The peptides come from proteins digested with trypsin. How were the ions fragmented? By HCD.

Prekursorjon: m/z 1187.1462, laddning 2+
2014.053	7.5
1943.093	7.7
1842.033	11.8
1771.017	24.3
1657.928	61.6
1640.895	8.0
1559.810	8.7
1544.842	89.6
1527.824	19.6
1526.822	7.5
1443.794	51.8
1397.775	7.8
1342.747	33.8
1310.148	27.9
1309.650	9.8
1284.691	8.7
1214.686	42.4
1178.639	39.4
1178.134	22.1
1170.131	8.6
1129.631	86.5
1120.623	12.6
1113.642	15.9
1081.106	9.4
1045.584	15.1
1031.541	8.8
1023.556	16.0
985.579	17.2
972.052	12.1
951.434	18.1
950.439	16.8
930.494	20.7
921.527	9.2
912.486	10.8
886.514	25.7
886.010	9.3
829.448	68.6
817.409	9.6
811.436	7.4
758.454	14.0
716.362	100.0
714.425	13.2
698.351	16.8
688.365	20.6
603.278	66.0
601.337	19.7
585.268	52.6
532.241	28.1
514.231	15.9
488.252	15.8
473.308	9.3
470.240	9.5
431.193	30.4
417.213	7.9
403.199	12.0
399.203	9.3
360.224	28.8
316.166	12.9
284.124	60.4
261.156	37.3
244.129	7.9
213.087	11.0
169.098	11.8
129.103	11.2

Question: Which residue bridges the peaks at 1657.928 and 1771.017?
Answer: The residue matching the gap of 113.089 is leucine or isoleucine (L/I), residue mass 113.084.

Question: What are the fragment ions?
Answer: 261.16 (y2 +NK); 360.22 (y3 +V); 473.31 (y4 +I); 758.45 (y6 +RE); 886.51 (y7 +Q); 985.58 (y8 +V); 1113.64 (y9 +Q); 1214.69 (y10 +T); 1342.75 (y11 +Q); 1443.79 (y12 +T); 1544.84 (y13 +T); 1657.93 (y14 +L); 1771.02 (y15 +L); 886.01 (y15++); 1842.03 (y16 +A); 921.53 (y16++); 1943.09 (y17 +T); 972.05 (y17++); 1045.58 (y18++ +F); 1081.11 (y19++ +A); 1129.63 (y20++ +P); 213.09 (b2 +DP); 284.12 (b3 +A); 431.19 (b4 +F); 532.24 (b5 +T); 603.28 (b6 +A); 716.36 (b7 +L); 829.45 (b8 +L); 930.49 (b9 +T); 1031.54 (b10 +T); 2014.05 (b18); 129.10 (y1-H2O); 244.13 (y2-NH3); 1526.82 (y13-H2O); 1527.82 (y13-NH3); 1640.90 (y14-NH3); 1120.62 (y20-H2O++); 514.23 (b5-H2O); 585.27 (b6-H2O); 698.35 (b7-H2O); 811.44 (b8-H2O); 912.49 (b9-H2O); 403.20 (a4); 688.37 (a7); 1178.13 (parent-H2O++); 1178.64 (parent-NH3++); 169.10 (PA internal); 316.17 (PAF internal); 417.21 (PAFT internal); 488.25 (PAFTA internal); 601.34 (PAFTAL internal)

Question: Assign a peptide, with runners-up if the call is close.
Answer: DPAFTALLTTQTQVQREIVNK [0.99]